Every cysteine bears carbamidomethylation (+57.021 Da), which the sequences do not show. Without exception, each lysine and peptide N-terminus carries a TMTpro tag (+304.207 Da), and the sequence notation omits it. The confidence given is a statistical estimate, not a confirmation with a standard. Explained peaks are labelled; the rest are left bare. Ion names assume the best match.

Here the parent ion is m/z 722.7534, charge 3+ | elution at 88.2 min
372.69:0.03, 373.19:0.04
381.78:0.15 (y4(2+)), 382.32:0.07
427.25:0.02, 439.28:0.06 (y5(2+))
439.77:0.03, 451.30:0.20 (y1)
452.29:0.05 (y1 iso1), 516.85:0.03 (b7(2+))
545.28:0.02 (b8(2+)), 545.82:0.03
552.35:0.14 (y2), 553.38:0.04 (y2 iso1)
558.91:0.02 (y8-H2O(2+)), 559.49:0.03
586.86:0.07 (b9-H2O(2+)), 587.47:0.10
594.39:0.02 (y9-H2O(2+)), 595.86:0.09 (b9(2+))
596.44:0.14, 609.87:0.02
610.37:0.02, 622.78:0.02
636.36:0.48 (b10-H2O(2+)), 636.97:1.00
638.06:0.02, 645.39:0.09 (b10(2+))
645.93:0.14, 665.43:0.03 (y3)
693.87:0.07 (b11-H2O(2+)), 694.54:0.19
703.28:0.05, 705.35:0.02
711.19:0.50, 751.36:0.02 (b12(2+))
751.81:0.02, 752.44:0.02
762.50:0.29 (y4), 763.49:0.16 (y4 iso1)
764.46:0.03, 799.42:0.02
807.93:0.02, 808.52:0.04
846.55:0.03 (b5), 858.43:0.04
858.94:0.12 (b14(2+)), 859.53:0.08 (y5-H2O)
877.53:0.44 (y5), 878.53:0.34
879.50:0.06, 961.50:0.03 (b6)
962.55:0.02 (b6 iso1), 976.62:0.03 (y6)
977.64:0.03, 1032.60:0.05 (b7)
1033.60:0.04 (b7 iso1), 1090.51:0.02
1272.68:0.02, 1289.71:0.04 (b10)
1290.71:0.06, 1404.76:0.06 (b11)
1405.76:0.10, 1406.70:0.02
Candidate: ISEVLDAGTVDPLTK
Certainty: 99%
Not ruled out: none in contention
Monoisotopic mass: 2165.2440 Da | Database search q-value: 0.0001 | Neutral mass: 2165.238 Da | Order taken from the database: I1-L5

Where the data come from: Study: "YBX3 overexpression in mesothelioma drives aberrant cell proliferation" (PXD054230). Biological source: Homo sapiens. Experimental condition: material: cultured cells; mixed conditions: mesothelioma patient-derived cell lines 7T, 8T, 13T and healthy primary control cells. The proteins underwent trypsin digestion. Tandem mass spectra were obtained on Orbitrap Fusion Lumos by means of CID fragmentation. Low-resolution MS/MS; allow 0.5 m/z on fragment masses.